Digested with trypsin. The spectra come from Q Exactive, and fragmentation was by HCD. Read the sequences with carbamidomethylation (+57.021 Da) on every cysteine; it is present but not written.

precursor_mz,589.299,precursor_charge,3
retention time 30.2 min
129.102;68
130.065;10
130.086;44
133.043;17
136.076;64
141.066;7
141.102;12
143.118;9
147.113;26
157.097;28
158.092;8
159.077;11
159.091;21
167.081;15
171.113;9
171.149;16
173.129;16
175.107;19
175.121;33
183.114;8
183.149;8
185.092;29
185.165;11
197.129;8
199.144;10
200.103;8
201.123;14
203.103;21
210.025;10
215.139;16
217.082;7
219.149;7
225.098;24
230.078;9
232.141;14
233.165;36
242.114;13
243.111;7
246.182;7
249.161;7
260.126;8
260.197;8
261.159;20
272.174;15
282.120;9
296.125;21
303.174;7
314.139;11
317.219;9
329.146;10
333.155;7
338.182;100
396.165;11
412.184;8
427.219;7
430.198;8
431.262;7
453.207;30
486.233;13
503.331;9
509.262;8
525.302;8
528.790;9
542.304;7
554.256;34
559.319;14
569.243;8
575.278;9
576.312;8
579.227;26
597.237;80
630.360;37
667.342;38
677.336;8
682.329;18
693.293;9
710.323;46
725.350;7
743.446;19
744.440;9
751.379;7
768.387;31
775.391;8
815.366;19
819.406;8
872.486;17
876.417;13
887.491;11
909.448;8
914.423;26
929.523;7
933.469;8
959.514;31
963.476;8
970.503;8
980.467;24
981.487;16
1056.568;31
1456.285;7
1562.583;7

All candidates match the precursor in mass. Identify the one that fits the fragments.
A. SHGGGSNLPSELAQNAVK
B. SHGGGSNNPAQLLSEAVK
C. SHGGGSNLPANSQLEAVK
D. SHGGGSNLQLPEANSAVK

(A)

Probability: 0.99
Assignments: b7+ at 597.237 | y1-H2O+ at 129.102 | b8+ at 710.323 | y1-NH3+ at 130.086 | y6+ at 630.360 | y9+ at 959.514 | y10+ at 1056.568 | b7-H2O+ at 579.227 | y1+ at 147.113 | b2+ at 225.098 | y7+ at 743.446 | a8+ at 682.329 | y8+ at 872.486 | y5+ at 559.319 | b5+ at 396.165 | y3+ at 317.219 | b8-NH3+ at 693.293 | b3+ at 282.120 | y10++ at 528.790 | a7+ at 569.243 | y4+ at 431.262 | y2+ at 246.182 | b15++ at 725.350 | int LPSE at 427.219